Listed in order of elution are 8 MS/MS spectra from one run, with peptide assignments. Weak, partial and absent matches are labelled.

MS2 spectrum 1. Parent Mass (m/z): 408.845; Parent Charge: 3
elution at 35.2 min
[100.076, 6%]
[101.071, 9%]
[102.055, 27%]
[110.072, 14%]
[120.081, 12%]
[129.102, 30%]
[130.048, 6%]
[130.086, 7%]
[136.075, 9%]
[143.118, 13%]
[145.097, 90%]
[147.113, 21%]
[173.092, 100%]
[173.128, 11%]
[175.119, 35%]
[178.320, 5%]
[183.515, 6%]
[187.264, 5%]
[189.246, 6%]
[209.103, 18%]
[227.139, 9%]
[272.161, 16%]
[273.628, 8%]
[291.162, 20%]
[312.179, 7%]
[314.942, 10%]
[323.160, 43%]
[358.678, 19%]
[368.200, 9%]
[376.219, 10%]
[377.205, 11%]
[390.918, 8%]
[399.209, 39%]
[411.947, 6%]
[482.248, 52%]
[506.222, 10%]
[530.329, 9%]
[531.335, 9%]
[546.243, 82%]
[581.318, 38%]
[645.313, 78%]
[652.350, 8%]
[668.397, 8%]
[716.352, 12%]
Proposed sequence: unassigned

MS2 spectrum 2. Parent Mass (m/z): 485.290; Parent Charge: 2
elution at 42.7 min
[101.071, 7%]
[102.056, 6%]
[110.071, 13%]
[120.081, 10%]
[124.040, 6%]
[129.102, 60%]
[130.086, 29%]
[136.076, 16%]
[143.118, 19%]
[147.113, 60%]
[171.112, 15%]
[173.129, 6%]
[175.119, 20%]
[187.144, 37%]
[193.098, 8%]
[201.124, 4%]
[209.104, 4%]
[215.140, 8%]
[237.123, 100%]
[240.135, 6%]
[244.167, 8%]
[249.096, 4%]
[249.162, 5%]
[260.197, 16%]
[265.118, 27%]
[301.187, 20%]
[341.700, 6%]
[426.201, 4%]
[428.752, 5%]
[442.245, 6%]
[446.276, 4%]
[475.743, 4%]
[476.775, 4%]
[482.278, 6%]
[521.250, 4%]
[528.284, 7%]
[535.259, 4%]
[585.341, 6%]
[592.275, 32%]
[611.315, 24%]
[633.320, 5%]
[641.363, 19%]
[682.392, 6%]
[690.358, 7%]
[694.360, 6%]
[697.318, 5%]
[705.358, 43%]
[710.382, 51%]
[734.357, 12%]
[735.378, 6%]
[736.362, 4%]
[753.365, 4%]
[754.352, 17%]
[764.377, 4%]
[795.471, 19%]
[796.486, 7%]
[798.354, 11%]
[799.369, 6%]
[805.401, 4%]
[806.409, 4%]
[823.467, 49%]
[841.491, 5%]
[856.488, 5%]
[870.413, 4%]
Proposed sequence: LPRDEVLK (confidence 0.80)
Annotated peaks:
[101.071, 7%] <?>
[102.056, 6%] <imm E>
[110.071, 13%] <?>
[120.081, 10%] <?>
[124.040, 6%] <?>
[129.102, 60%] <y1-H2O>
[130.086, 29%] <y1-NH3>
[136.076, 16%] <?>
[143.118, 19%] <?>
[147.113, 60%] <y1>
[171.112, 15%] <?>
[173.129, 6%] <?>
[175.119, 20%] <?>
[187.144, 37%] <?>
[193.098, 8%] <?>
[201.124, 4%] <?>
[209.104, 4%] <?>
[215.140, 8%] <?>
[237.123, 100%] <?>
[240.135, 6%] <?>
[244.167, 8%] <?>
[249.096, 4%] <?>
[249.162, 5%] <?>
[260.197, 16%] <y2>
[265.118, 27%] <?>
[301.187, 20%] <?>
[341.700, 6%] <?>
[426.201, 4%] <?>
[428.752, 5%] <y7^2>
[442.245, 6%] <?>
[446.276, 4%] <?>
[475.743, 4%] <?>
[476.775, 4%] <parent-NH3^2>
[482.278, 6%] <?>
[521.250, 4%] <?>
[528.284, 7%] <?>
[535.259, 4%] <?>
[585.341, 6%] <?>
[592.275, 32%] <?>
[611.315, 24%] <b5>
[633.320, 5%] <?>
[641.363, 19%] <?>
[682.392, 6%] <a6>
[690.358, 7%] <?>
[694.360, 6%] <?>
[697.318, 5%] <?>
[705.358, 43%] <?>
[710.382, 51%] <b6>
[734.357, 12%] <?>
[735.378, 6%] <?>
[736.362, 4%] <?>
[753.365, 4%] <?>
[754.352, 17%] <?>
[764.377, 4%] <?>
[795.471, 19%] <a7>
[796.486, 7%] <?>
[798.354, 11%] <?>
[799.369, 6%] <?>
[805.401, 4%] <?>
[806.409, 4%] <?>
[823.467, 49%] <b7>
[841.491, 5%] <?>
[856.488, 5%] <y7>
[870.413, 4%] <?>

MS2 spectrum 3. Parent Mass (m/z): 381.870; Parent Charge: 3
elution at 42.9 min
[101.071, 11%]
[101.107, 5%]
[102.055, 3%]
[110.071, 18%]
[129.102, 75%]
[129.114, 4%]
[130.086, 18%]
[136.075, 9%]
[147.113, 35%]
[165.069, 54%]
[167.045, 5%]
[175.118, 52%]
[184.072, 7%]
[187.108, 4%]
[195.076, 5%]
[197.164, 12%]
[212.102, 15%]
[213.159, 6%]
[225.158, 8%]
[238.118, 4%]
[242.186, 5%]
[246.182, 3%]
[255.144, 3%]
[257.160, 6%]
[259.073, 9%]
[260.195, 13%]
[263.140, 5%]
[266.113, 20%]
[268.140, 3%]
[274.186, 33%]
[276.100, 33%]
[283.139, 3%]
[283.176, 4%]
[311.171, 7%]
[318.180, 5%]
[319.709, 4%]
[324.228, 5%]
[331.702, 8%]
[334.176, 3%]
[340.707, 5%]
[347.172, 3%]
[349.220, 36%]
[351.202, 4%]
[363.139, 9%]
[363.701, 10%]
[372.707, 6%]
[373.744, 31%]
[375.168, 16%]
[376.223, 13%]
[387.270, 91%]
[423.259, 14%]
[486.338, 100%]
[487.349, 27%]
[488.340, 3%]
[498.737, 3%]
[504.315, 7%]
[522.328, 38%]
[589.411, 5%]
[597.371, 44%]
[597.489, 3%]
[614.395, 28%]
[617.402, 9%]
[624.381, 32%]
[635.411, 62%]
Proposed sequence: unassigned

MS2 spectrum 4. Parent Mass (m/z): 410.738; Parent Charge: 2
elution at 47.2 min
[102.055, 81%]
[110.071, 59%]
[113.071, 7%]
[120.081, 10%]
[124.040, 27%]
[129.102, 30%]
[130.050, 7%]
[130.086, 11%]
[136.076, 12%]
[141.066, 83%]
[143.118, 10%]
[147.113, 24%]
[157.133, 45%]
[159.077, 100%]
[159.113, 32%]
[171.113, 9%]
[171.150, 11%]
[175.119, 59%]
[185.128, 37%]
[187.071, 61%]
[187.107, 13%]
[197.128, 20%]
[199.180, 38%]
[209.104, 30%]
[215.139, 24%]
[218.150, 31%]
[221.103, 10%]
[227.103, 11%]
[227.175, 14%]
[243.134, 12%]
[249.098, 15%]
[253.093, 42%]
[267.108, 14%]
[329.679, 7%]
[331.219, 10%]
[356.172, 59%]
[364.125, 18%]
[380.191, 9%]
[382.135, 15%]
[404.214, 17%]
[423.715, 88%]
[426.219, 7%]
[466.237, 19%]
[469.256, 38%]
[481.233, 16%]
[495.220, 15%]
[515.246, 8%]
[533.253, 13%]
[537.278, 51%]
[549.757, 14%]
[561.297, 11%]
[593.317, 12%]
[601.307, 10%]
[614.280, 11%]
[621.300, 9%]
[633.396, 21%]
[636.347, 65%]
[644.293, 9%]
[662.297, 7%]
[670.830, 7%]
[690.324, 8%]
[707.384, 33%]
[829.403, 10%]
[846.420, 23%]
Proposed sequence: LAVAYQR (confidence 0.85)
Elemental formula: C37H61N11O10
Annotated peaks:
[102.055, 81%] <?>
[110.071, 59%] <?>
[113.071, 7%] <?>
[120.081, 10%] <?>
[124.040, 27%] <?>
[129.102, 30%] <?>
[130.050, 7%] <?>
[130.086, 11%] <?>
[136.076, 12%] <imm Y>
[141.066, 83%] <?>
[143.118, 10%] <?>
[147.113, 24%] <?>
[157.133, 45%] <a2>
[159.077, 100%] <?>
[159.113, 32%] <?>
[171.113, 9%] <?>
[171.150, 11%] <?>
[175.119, 59%] <y1>
[185.128, 37%] <b2>
[187.071, 61%] <?>
[187.107, 13%] <?>
[197.128, 20%] <?>
[199.180, 38%] <?>
[209.104, 30%] <?>
[215.139, 24%] <?>
[218.150, 31%] <?>
[221.103, 10%] <?>
[227.103, 11%] <?>
[227.175, 14%] <?>
[243.134, 12%] <?>
[249.098, 15%] <?>
[253.093, 42%] <?>
[267.108, 14%] <?>
[329.679, 7%] <?>
[331.219, 10%] <?>
[356.172, 59%] <?>
[364.125, 18%] <?>
[380.191, 9%] <?>
[382.135, 15%] <?>
[404.214, 17%] <?>
[423.715, 88%] <?>
[426.219, 7%] <?>
[466.237, 19%] <y3>
[469.256, 38%] <?>
[481.233, 16%] <?>
[495.220, 15%] <?>
[515.246, 8%] <?>
[533.253, 13%] <?>
[537.278, 51%] <y4>
[549.757, 14%] <?>
[561.297, 11%] <?>
[593.317, 12%] <?>
[601.307, 10%] <?>
[614.280, 11%] <?>
[621.300, 9%] <?>
[633.396, 21%] <?>
[636.347, 65%] <y5>
[644.293, 9%] <?>
[662.297, 7%] <?>
[670.830, 7%] <?>
[690.324, 8%] <?>
[707.384, 33%] <y6>
[829.403, 10%] <?>
[846.420, 23%] <?>
Looks chimeric with: AHFLPEEGEAK (3+), giving y1 147.113, b2 209.104, y2 218.150, b3 356.172, y4 404.214, b4 469.256, y5 533.253, y6 662.297

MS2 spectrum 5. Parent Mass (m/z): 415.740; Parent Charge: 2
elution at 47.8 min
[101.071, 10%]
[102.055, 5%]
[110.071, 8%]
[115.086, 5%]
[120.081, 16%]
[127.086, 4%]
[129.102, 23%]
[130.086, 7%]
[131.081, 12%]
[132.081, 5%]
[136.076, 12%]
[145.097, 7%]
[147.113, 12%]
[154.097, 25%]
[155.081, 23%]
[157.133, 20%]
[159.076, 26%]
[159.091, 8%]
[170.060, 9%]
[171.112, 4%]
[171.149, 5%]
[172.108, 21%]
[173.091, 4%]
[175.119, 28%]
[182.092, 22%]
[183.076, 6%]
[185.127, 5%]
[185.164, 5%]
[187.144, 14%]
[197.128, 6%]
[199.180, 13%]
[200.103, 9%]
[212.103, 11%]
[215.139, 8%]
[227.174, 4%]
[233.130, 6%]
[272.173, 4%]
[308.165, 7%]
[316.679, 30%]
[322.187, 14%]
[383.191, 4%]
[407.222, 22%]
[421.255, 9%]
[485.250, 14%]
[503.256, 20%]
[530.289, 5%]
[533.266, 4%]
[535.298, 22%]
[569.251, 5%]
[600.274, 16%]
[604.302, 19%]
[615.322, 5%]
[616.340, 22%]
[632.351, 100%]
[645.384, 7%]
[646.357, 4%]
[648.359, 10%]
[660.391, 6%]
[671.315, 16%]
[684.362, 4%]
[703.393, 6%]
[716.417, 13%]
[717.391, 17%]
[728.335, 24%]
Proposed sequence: ITIGEAAR (confidence 0.75)
Annotated peaks:
[101.071, 10%] <?>
[102.055, 5%] <imm E>
[110.071, 8%] <?>
[115.086, 5%] <?>
[120.081, 16%] <?>
[127.086, 4%] <?>
[129.102, 23%] <?>
[130.086, 7%] <?>
[131.081, 12%] <?>
[132.081, 5%] <?>
[136.076, 12%] <?>
[145.097, 7%] <?>
[147.113, 12%] <?>
[154.097, 25%] <?>
[155.081, 23%] <?>
[157.133, 20%] <?>
[159.076, 26%] <?>
[159.091, 8%] <?>
[170.060, 9%] <?>
[171.112, 4%] <?>
[171.149, 5%] <?>
[172.108, 21%] <?>
[173.091, 4%] <?>
[175.119, 28%] <y1>
[182.092, 22%] <?>
[183.076, 6%] <?>
[185.127, 5%] <?>
[185.164, 5%] <?>
[187.144, 14%] <a2>
[197.128, 6%] <b2-H2O>
[199.180, 13%] <?>
[200.103, 9%] <?>
[212.103, 11%] <?>
[215.139, 8%] <b2>
[227.174, 4%] <?>
[233.130, 6%] <?>
[272.173, 4%] <?>
[308.165, 7%] <?>
[316.679, 30%] <?>
[322.187, 14%] <?>
[383.191, 4%] <?>
[407.222, 22%] <?>
[421.255, 9%] <?>
[485.250, 14%] <y5-H2O>
[503.256, 20%] <y5>
[530.289, 5%] <?>
[533.266, 4%] <?>
[535.298, 22%] <?>
[569.251, 5%] <?>
[600.274, 16%] <?>
[604.302, 19%] <?>
[615.322, 5%] <?>
[616.340, 22%] <y6>
[632.351, 100%] <?>
[645.384, 7%] <?>
[646.357, 4%] <?>
[648.359, 10%] <?>
[660.391, 6%] <?>
[671.315, 16%] <?>
[684.362, 4%] <?>
[703.393, 6%] <?>
[716.417, 13%] <?>
[717.391, 17%] <y7>
[728.335, 24%] <?>

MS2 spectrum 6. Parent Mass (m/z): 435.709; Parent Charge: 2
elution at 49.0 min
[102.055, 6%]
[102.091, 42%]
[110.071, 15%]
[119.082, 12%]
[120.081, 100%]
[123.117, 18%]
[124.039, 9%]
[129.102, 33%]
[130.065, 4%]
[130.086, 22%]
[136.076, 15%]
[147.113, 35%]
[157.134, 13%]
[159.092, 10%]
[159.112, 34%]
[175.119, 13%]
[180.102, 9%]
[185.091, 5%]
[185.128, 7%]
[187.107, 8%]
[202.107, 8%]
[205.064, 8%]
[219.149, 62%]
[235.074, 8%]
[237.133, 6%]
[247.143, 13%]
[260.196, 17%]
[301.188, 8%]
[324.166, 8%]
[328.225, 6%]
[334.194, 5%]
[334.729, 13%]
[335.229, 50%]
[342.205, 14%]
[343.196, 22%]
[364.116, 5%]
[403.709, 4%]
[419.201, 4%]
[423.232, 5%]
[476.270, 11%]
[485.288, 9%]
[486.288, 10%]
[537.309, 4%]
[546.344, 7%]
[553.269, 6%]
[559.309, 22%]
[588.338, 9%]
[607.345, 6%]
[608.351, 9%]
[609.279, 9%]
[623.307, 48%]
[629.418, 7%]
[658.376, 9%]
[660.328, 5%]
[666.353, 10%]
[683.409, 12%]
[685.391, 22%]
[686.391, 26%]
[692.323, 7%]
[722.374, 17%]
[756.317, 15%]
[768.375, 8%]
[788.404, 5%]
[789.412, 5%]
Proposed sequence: no confident match

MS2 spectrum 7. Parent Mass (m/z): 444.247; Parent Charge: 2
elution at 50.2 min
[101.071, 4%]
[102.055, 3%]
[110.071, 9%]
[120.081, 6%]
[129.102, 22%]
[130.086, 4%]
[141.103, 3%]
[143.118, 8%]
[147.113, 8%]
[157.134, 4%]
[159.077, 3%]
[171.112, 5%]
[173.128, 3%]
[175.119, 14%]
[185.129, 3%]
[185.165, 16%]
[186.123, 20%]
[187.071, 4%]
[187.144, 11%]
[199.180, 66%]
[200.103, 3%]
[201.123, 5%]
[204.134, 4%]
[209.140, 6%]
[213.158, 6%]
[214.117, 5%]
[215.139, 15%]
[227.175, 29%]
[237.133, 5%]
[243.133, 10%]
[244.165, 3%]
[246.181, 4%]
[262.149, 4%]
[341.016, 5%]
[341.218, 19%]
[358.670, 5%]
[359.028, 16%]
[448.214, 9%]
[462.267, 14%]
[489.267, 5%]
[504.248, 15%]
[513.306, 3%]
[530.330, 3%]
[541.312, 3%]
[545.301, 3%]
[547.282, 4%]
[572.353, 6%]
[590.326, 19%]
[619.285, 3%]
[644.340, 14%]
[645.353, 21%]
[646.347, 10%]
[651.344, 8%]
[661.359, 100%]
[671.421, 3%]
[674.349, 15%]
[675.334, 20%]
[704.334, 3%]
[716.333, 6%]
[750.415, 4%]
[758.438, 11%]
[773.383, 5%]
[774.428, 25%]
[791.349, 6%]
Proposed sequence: IVADIGDGK (confidence 0.65)
Annotated peaks:
[101.071, 4%] <?>
[102.055, 3%] <?>
[110.071, 9%] <?>
[120.081, 6%] <?>
[129.102, 22%] <y1-H2O>
[130.086, 4%] <y1-NH3>
[141.103, 3%] <?>
[143.118, 8%] <?>
[147.113, 8%] <y1>
[157.134, 4%] <?>
[159.077, 3%] <?>
[171.112, 5%] <?>
[173.128, 3%] <?>
[175.119, 14%] <?>
[185.129, 3%] <?>
[185.165, 16%] <a2>
[186.123, 20%] <y2-H2O>
[187.071, 4%] <?>
[187.144, 11%] <?>
[199.180, 66%] <?>
[200.103, 3%] <?>
[201.123, 5%] <?>
[204.134, 4%] <y2>
[209.140, 6%] <?>
[213.158, 6%] <b2>
[214.117, 5%] <?>
[215.139, 15%] <?>
[227.175, 29%] <?>
[237.133, 5%] <?>
[243.133, 10%] <?>
[244.165, 3%] <?>
[246.181, 4%] <?>
[262.149, 4%] <?>
[341.016, 5%] <?>
[341.218, 19%] <?>
[358.670, 5%] <?>
[359.028, 16%] <?>
[448.214, 9%] <?>
[462.267, 14%] <?>
[489.267, 5%] <y5>
[504.248, 15%] <?>
[513.306, 3%] <?>
[530.330, 3%] <?>
[541.312, 3%] <?>
[545.301, 3%] <?>
[547.282, 4%] <?>
[572.353, 6%] <?>
[590.326, 19%] <?>
[619.285, 3%] <?>
[644.340, 14%] <?>
[645.353, 21%] <?>
[646.347, 10%] <?>
[651.344, 8%] <?>
[661.359, 100%] <?>
[671.421, 3%] <?>
[674.349, 15%] <?>
[675.334, 20%] <y7>
[704.334, 3%] <?>
[716.333, 6%] <?>
[750.415, 4%] <?>
[758.438, 11%] <?>
[773.383, 5%] <?>
[774.428, 25%] <?>
[791.349, 6%] <?>

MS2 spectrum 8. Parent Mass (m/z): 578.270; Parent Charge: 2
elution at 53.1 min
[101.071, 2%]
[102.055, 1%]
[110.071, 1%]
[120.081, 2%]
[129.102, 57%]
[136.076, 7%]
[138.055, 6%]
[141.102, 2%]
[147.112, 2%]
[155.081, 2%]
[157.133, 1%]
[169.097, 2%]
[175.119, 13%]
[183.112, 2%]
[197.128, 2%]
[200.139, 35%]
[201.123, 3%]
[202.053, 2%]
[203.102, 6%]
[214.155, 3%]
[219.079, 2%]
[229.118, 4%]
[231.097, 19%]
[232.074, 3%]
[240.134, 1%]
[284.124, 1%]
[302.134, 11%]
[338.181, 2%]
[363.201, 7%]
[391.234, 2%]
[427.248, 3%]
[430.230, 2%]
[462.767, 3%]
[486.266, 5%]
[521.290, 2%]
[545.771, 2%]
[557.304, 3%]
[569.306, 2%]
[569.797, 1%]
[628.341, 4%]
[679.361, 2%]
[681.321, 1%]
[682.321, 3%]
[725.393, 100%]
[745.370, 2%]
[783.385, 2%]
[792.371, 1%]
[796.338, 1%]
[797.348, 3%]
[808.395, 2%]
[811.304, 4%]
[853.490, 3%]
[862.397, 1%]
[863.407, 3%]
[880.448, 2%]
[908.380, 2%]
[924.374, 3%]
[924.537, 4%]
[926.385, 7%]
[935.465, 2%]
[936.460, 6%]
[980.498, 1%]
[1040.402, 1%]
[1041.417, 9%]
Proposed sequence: unassigned

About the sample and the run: Proteolysis was carried out with trypsin. Instrument: Orbitrap Exploris 480; fragmentation: HCD.